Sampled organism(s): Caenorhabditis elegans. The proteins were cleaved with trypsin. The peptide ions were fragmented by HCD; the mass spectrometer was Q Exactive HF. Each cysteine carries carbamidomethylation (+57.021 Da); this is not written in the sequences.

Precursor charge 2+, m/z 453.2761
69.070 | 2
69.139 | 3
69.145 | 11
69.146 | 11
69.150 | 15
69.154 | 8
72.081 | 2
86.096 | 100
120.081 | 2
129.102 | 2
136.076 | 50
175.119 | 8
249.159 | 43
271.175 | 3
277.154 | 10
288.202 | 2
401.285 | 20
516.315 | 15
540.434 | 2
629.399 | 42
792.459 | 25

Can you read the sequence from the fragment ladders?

Precursor at m/z 453.2761 and 2+, hence neutral mass 904.538 Da.

From a start of water plus a proton (19.018), the y ions read from the C-terminal end:
y1 175.119: +156.101 = R
y2 288.202: +113.083 = L/I
y3 401.285: +113.083 = L/I
y4 516.315: +115.030 = D
y5 629.399: +113.084 = L/I
y6 792.459: +163.060 = Y
What is left from the last y ion to MH+: 113.09 = L/I

The peptide matched here is IYLDLIR; its mass is calculated as 904.538 Da. Note that the steps do not separate L from I.

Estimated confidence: high
Peak assignments: y1 (175.119) | y2 (288.202) | y3 (401.285) | y4 (516.315) | y5 (629.399) | y6 (792.459) | b2 (277.154) | y2-NH3 (271.175) | a2 (249.159) | Imm-L/I (86.096) | Imm-Y (136.076)